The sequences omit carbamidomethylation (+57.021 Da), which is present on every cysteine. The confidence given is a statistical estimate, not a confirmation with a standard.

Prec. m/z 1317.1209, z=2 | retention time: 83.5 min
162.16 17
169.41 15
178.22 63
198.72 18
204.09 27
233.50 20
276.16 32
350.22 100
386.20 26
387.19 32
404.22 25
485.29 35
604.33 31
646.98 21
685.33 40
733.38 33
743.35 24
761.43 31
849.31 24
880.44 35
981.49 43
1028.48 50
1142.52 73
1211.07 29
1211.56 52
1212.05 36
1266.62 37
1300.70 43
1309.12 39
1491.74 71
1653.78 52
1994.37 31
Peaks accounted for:
350.22  b3
1142.52  b10
1491.74  y13
1211.56  y21++ iso1
1028.48  b9
981.49  y8
685.33  b6
1266.62  y11
880.44  y7
733.38  y6
387.19  y3-NH3
276.16  y2
604.33  y5
1211.07  y21++
386.20  y3-H2O
404.22  y3
Suggested sequence: VLHYGDLDDNPQGEVTFESLQEK
Est. probability: 99%
Not ruled out: none
Elemental formula: C115H173N29O42
Precursor mass error: -0.8 ppm
Intensity explained: 59%
Backbone bonds with an ion: 12 of 22
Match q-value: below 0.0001
From protein: Engulfment and cell motility protein 2 (ELMO2, Q96JJ3)
Protein's organism: Homo sapiens
Order not fixed by the main ion series: V1-L2, Y4-D6, L7-D9, P11-Q12, G13-V15, S19-L20, E22-K23

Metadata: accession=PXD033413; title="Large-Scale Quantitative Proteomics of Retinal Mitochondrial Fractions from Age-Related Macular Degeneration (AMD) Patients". Species of origin: Homo sapiens. Sample details: material: retinal pigment epithelium, organelle-enriched fraction; clinical group: no AMD (Minnesota Grading System stage 1). Enzyme used for proteolysis: trypsin. The mass spectrometer was Orbitrap Fusion Lumos.